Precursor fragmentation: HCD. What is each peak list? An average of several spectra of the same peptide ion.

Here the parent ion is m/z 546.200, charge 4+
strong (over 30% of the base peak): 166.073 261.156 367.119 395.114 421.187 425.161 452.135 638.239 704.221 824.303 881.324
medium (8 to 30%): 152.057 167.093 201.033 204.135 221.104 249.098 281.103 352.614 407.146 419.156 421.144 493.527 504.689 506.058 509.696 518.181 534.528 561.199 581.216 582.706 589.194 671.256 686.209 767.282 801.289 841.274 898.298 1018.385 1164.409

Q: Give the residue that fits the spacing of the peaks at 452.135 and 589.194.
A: Observed 137.059, residue mass 137.059, matched to histidine (H).

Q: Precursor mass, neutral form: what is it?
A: Multiplying (m/z − 1.00728) by 4 gives a neutral mass of 2180.771 Da.

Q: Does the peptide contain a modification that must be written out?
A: Yes, record cyclised carbamidomethylation on C1, carbamidomethylation on C17 and carbamidomethylation on C18.

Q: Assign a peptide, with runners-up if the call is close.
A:
- C[Pyro-carbamidomethyl]GGHGHDHGHEHGGEGC[Carbamidomethyl]C[Carbamidomethyl]GGK (prob. 99%)

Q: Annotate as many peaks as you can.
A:
881.32  y9
704.22  b7
638.24  y6
367.12  a4
421.19  y4
395.11  b4
261.16  y3
824.30  y8
452.14  b5
561.20  a6
204.14  y2
589.19  b6
582.71  b11++
671.26  y13++
352.61  b7++
581.22  y5
767.28  y7
518.18  b10++
509.70  y10++
493.53  y14+++
801.29  b16++
1018.39  y10
898.30  b9
534.53  b16+++
841.27  b8
1164.41  b11
686.21  b7-H2O
421.14  b8++
201.03  b2